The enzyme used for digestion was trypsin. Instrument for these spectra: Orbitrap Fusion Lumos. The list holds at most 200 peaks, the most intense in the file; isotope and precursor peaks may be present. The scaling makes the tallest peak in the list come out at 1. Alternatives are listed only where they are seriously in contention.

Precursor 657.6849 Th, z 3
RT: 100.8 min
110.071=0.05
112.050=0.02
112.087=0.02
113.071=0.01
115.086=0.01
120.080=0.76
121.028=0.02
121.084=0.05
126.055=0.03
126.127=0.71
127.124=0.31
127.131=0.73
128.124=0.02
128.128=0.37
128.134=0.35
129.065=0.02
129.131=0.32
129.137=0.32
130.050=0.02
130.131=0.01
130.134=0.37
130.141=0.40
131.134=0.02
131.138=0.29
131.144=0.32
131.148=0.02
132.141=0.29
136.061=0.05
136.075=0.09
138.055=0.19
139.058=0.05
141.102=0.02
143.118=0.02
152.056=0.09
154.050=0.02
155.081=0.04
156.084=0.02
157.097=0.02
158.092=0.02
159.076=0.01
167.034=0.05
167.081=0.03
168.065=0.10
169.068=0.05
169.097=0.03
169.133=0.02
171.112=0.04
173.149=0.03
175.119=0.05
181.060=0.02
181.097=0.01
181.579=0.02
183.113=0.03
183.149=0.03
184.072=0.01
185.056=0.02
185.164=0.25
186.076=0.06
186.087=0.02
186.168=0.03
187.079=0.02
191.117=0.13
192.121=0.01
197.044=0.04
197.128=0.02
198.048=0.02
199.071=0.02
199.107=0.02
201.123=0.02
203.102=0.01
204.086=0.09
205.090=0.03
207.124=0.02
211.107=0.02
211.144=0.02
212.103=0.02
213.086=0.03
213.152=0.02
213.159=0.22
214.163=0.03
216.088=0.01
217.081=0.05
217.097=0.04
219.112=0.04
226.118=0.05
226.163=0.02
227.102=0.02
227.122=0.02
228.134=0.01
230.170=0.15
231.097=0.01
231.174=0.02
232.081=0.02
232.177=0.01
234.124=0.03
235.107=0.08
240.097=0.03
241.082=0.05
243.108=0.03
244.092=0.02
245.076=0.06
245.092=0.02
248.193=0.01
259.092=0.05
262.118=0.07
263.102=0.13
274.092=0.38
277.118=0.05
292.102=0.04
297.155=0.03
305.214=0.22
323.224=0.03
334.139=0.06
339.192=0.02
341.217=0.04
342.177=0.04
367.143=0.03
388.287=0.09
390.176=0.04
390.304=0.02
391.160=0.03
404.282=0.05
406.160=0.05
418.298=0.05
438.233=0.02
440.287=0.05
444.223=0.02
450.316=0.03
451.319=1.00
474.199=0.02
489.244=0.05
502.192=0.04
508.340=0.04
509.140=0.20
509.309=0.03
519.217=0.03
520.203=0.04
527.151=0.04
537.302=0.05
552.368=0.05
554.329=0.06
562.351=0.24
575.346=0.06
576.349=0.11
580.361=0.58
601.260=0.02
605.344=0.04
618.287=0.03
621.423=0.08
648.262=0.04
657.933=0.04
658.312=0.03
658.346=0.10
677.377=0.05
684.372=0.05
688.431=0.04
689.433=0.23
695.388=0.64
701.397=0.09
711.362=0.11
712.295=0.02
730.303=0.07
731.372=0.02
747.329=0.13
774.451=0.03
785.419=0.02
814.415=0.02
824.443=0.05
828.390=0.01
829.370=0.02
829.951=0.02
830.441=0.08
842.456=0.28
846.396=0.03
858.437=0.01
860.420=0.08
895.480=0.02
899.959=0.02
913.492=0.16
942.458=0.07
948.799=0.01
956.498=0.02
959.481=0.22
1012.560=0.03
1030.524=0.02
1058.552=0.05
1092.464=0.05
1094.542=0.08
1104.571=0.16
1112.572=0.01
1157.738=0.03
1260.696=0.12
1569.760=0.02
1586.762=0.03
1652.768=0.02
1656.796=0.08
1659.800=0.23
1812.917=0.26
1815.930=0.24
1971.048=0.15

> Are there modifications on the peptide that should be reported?
Yes. Modification list: a TMTpro tag on K15.

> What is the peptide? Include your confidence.
VLVGANFEEVAFDEK[TMTpro] - 0.99

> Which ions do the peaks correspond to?
120.080,imm F
121.084,imm F M+1
126.127,reporter
127.124,reporter
127.131,reporter
128.124,reporter
128.128,reporter
128.134,reporter
129.065,GA internal
129.131,reporter
129.137,reporter
130.131,reporter
130.134,reporter
130.141,reporter
131.134,reporter
131.138,reporter
131.144,reporter
131.148,reporter
132.141,reporter
143.118,VA-28 internal
157.097,VG internal
158.092,AN-28 internal
171.112,VA internal
185.164,a2
186.087,AN internal
186.168,a2 M+1
191.117,AF-28 internal
192.121,AF-28 internal M+1
213.159,b2
214.163,b2 M+1
217.081,DE-28 internal
219.112,AF internal
226.163,y1^2
228.134,VGA internal
231.097,EE-28 internal
234.124,NF-28 internal
235.107,FD-28 internal
241.082,EE-18 internal
243.108,GAN internal
245.076,DE internal
259.092,EE internal
262.118,NF internal
263.102,FD internal
277.118,FE internal
305.214,cleaved tag
334.139,AFD internal
339.192,y3-18^2
341.217,LVGA internal
342.177,VGAN internal
390.176,GANF internal
391.160,NFE internal
406.160,FEE internal
440.287,b5
451.319,y1
520.203,NFEE internal
537.302,b6-17
554.329,b6
562.351,y2-18
580.361,y2
677.377,y3-18
684.372,b7-17
695.388,y3
701.397,b7
824.443,y4-18
830.441,b8
842.456,y4
895.480,y5-18
913.492,y5
942.458,b9-17
959.481,b9
1012.560,y6
1058.552,b10
1971.048,precursor

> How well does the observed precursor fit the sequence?
The deviation from the calculated m/z of 657.6847 is +0.4 ppm.

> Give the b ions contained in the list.
b2, b5, b6, b7, b8, b9 and b10.